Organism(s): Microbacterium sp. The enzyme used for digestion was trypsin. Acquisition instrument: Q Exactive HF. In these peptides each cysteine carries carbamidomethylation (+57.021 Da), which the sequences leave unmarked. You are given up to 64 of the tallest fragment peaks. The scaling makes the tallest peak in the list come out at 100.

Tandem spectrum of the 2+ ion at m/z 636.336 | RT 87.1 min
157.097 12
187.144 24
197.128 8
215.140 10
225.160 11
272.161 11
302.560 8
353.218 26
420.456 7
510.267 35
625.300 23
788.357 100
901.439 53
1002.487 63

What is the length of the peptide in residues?
Residue count: 11.

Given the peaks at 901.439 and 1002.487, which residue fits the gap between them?
Observed 101.048, residue mass 101.048, matched to threonine (T).

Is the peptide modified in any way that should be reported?
No reportable modification.

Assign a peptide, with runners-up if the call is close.
VGLTIYDTFSR, 0.99

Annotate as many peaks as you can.
| m/z | ion |
|---|---|
| 510.267 | y4 |
| 625.300 | y5 |
| 788.357 | y6 |
| 901.439 | y7 |
| 1002.487 | y8 |
| 157.097 | b2 |
| 353.218 | b4-18 |
| 187.144 | int LT-28 |
| 197.128 | int LT-18 |
| 215.140 | int LT |
| 272.161 | int GLT |

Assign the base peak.
Assignment for m/z 788.357: y6, i.e. the last 6 residues (YDTFSR), charge 1+.